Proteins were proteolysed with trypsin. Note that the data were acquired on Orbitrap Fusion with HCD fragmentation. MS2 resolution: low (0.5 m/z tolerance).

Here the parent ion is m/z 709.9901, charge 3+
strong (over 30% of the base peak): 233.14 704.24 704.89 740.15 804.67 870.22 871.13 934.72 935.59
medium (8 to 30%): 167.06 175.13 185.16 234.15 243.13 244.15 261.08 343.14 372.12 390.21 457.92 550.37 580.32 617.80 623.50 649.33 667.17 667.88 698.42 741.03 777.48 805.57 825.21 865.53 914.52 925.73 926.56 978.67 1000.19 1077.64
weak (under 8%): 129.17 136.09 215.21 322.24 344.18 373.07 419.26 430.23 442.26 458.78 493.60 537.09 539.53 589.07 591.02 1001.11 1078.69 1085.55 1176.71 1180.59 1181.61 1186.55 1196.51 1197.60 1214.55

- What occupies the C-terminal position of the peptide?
  That is arginine (R).

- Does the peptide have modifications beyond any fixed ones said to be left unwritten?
  The answer is no.

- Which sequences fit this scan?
  EMEMEAARHEHQVMLMR - very strong

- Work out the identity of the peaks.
  175.13 y1 | 419.26 y3 | 550.37 y4 | 649.33 y5 | 777.48 y6 | 914.52 y7 | 457.92 y7++ | 1180.59 y9 | 591.02 y9++ | 804.67 y13++ | 870.22 y14++ | 580.32 y14+++ | 934.72 y15++ | 623.50 y15+++ | 1000.19 y16++ | 261.08 b2 | 390.21 b3 | 1085.55 b9 | 1214.55 b10 | 243.13 b2-H2O | 372.12 b3-H2O | 1196.51 b10-H2O | 233.14 a2 | 667.17 y16+++ or b11-H2O++ | 740.15 y12++ or b12++ | 1181.61 y9 13C | 1197.60 b10-H2O 13C

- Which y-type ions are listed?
  y1, y3, y4, y5, y6, y7, y9, y13, y14, y15 and y16.

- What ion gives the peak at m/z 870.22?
  The m/z 870.22 peak is y14++, meaning the last 14 residues (MEAARHEHQVMLMR), charge 2+.